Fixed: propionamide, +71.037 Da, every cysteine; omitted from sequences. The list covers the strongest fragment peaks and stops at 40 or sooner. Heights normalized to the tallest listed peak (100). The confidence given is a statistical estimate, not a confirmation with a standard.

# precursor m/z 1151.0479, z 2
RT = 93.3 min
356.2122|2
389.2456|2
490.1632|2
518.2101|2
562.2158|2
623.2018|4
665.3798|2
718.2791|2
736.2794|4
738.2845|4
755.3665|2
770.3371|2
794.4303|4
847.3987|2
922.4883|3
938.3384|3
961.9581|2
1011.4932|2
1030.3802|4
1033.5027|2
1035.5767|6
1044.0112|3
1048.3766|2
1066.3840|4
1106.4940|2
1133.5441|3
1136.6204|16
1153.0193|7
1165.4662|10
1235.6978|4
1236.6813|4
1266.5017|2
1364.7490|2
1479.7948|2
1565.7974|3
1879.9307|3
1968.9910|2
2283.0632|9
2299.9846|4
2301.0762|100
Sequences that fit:
1. SMDSSDLSDGAVTLQEYLELK - near certain, 99%
Calculated mass: 2300.0730 Da | Precursor mass error: +3.6 ppm | Matched intensity: 73% | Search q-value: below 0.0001 | Stretches of unproven order: S1-D6, S8-D9, G10-A11, Y17-L18, E19-K21
Fragment annotation:
- y(3), 389.2456
- b(5)-H2O, 490.1632
- b(6), 623.2018
- y(5), 665.3798
- b(7)-H2O, 718.2791
- b(7), 736.2794
- y(6), 794.4303
- y(7), 922.4883
- b(9), 938.3384
- y(19)-NH3^2, 1033.5027
- y(8), 1035.5767
- b(11)-H2O, 1048.3766
- b(11), 1066.3840
- y(9), 1136.6204
- b(12), 1165.4662
- y(10), 1235.6978
- b(13), 1266.5017
- y(14), 1565.7974
- precursor, 2301.0762

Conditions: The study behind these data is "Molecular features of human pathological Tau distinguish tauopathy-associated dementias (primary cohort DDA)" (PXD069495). Species of origin: Homo sapiens. Recorded for this sample: material: cerebral cortex; clinical group: chronic traumatic encephalopathy; extract: sarkosyl-insoluble fraction. The protease here was trypsin. Run on timsTOF Pro.